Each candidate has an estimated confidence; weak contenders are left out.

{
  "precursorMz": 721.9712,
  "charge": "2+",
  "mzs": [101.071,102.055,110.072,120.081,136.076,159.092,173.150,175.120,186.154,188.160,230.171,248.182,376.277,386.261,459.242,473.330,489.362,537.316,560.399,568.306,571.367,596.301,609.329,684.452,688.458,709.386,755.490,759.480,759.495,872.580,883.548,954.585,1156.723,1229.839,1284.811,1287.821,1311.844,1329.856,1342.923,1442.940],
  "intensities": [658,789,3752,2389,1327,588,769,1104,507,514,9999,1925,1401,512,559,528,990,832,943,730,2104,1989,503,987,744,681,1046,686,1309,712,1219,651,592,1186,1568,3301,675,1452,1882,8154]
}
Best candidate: (+229.16)-IK(+100.02)LAQAK(+229.16)L [90%]
Formula: C61[13C]8H121N13[15N]2O17 | Monoisotopic mass: 1441.9274 Da | Protein's organism: Homo sapiens | Stretches of unproven order: I1-K2
Peak identities: whole tag (230.171), precursor (1442.940), b2 (571.367), y5 (759.495), b5 (883.548), b4 (755.490), y2 (489.362), b3 (684.452), y3 (560.399), y4 (688.458), y6 (872.580), b7 (1311.844), Q immonium (101.071), b6 (954.585)

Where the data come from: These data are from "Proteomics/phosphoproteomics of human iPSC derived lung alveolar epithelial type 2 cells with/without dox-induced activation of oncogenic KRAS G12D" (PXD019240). The sample was obtained from Homo sapiens. Experimental condition: strain: iPSC line with NKX2-1 GFP and SFTPC tdTomato reporters; material: iPSC-derived alveolar epithelial type 2 cells; genotype: doxycycline-inducible KRAS G12D in AAVS1; extract: whole proteome; tmt mix: doxycycline vs vehicle. enzyme=trypsin. Data were collected on Q Exactive HF-X. These are deconvoluted peaks, so an ion of higher charge, the precursor included, can appear at its 1+ m/z.